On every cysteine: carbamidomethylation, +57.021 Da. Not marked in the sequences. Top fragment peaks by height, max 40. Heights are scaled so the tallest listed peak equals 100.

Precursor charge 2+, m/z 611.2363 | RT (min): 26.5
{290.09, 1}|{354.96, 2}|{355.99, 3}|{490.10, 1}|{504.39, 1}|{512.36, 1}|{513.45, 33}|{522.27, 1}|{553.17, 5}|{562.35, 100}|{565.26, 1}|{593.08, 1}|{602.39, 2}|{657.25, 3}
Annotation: 562.35 -> prec-H3PO4²⁺, 657.25 -> y5
Peptide call: AGS[Phospho]RLS[Phospho]AEDR, 0.90
Mods: phosphorylation on S3 and phosphorylation on S6; Theoretical neutral mass: 1220.4588 Da; Matched intensity: 67%; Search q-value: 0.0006; Order not fixed by the main ion series: A1-L5, S6-R10

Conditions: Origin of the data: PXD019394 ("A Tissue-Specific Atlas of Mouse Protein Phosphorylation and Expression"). The sample comes from Mus musculus. Sample details: run type: fraction series; material: testis; extract: phosphopeptides, SCX-IMAC enrichment; fraction: 5. Enzyme: trypsin. Acquired on LTQ Orbitrap with CID. Fragments were measured at unit resolution, so match them within 0.5 m/z.